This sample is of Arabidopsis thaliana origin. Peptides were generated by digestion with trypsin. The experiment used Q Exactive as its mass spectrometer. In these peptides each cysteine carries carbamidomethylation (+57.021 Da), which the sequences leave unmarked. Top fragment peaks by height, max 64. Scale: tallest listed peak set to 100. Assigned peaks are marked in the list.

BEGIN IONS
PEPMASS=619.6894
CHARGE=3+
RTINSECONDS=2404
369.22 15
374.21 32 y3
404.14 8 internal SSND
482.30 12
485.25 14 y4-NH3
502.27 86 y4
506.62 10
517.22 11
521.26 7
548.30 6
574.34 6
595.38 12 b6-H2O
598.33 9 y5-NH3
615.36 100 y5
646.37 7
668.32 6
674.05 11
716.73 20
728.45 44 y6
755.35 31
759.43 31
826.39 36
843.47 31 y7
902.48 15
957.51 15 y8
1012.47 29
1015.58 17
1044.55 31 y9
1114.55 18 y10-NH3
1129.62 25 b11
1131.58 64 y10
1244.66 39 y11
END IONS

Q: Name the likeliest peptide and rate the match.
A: LILSSVLSSNDLLQAQR
ID confidence: almost certain, 99%
Competing matches: none found

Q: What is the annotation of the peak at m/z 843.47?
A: Assignment for m/z 843.47: y7, i.e. the last 7 residues (DLLQAQR), charge 1+.